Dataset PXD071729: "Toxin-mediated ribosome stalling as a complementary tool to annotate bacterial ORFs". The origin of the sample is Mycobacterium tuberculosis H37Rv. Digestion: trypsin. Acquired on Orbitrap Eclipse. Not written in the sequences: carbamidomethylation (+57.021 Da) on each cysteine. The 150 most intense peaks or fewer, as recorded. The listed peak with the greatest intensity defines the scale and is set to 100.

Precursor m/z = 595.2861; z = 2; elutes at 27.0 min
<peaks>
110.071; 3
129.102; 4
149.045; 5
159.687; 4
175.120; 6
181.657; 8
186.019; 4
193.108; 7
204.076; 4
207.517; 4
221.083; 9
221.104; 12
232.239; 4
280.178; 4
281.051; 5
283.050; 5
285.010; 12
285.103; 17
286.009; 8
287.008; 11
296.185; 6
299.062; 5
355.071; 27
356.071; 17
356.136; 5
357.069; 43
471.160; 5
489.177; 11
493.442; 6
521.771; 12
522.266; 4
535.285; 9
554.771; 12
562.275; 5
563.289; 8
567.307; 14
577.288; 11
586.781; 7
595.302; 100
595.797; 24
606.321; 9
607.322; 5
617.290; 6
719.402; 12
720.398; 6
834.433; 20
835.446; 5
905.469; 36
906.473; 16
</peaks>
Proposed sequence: M(ox)HADLAATTSR (prob. 99%)
Mods: oxidation on M1; Monoisotopic mass: 1188.5557 Da; Precursor error: +1.6 ppm; Intensity explained: 31%; Bond coverage: 7 of 10; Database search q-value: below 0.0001; Organism: Mycobacterium tuberculosis; Order taken from the database: A7-S10
Matched peaks: 175.120 (y1+), 535.285 (y5+), 606.321 (y6+), 719.402 (y7+), 834.433 (y8+), 905.469 (y9+), 521.771 (y10++), 285.103 (b2+), 356.136 (b3+), 471.160 (b4+), 221.104 (b2-CH4SO+), 563.289 (parent-CH4SO++), 586.781 (parent-NH3++), 110.071 (H immonium), 607.322 (y6+ isotope), 906.473 (y9+ isotope)